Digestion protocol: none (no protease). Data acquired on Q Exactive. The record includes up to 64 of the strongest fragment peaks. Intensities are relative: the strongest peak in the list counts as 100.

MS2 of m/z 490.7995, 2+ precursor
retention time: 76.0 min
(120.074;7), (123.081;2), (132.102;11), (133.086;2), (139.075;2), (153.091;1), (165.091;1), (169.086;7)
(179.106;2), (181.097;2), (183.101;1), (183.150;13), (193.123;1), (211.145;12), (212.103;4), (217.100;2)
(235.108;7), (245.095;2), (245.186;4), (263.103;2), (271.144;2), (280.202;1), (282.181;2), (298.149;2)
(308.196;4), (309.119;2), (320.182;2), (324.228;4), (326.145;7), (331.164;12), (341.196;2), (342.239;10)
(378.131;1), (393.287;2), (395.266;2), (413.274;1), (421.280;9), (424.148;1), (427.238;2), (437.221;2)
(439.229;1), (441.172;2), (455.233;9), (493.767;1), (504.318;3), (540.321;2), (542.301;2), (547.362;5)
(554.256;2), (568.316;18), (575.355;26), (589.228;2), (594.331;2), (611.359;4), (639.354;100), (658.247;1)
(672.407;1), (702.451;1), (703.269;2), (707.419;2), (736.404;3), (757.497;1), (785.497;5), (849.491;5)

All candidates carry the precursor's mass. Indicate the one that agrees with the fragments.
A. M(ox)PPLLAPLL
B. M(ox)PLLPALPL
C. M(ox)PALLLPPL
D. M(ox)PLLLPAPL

M(ox)PPLLAPLL, choice A. Matched b and y fragment ions: 10 for A, 7 for B, 4 for C and 3 for D.

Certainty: 99%
Marked peaks: 132.10 y(1), 181.10 b(2)-CH4SO, 183.15 internal PL-CO, 211.15 internal PL, 217.10 a(2), 245.10 b(2), 245.19 y(2), 282.18 internal LAP, 308.20 internal PPL, 324.23 y(3)-H2O, 342.24 y(3), 395.27 y(4)-H2O, 413.27 y(4), 421.28 internal PPLL, 427.24 a(4), 437.22 b(4)-H2O, 455.23 b(4), 504.32 b(5)-CH4SO, 540.32 a(5), 568.32 b(5), 575.36 b(6)-CH4SO, 611.36 a(6), 639.35 b(6), 672.41 b(7)-CH4SO, 736.40 b(7), 785.50 b(8)-CH4SO, 849.49 b(8)